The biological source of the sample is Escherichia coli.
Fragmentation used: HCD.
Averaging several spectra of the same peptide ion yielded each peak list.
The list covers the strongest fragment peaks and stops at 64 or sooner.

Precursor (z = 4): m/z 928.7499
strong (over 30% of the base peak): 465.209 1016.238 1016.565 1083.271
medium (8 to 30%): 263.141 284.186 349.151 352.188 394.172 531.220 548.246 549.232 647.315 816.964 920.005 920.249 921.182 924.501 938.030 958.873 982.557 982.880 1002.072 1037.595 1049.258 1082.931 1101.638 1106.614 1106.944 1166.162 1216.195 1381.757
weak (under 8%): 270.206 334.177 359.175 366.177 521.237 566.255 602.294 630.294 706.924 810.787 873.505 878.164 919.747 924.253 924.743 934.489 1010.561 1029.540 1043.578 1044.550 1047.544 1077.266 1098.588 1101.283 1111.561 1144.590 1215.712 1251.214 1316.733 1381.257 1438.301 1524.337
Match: Q[Gln->pyro-Glu]PAN[Deamidated]ATVTAIEMAVEKAKEIGYPLVVRPSYVLGGR
Reliability: almost certain, 99%
Molecular formula: C167H271N43O50S | Theoretical neutral mass: 3710.9706 Da | Share of listed intensity explained: 67% | Taxon: Escherichia coli
Explained peaks:
int(IGY) 334.177
b6-H2O 549.232
y13++ 706.924
y22+++ 810.787
y15++ 816.964
y16++ 873.505
y24+++ 878.164
y25+++ 921.182
precursor-H2O++++ 924.253
precursor-NH3++++ 924.501
precursor-NH3++++ isotope 924.743
y17++ 938.030
y26+++ 958.873
y27+++ 982.557
y27+++ isotope 982.880
y18++ 1002.072
y28+++ 1016.238
y28+++ isotope 1016.565
y19++ 1037.595
y29+++ 1049.258
y30+++ 1082.931
y30+++ isotope 1083.271
y20++ 1101.638
y31+++ 1106.614
y31+++ isotope 1106.944
y21++ 1166.162
y22++ 1215.712
y22++ isotope 1216.195
y23++ 1251.214
y24++ 1316.733
y25++ 1381.257
y25++ isotope 1381.757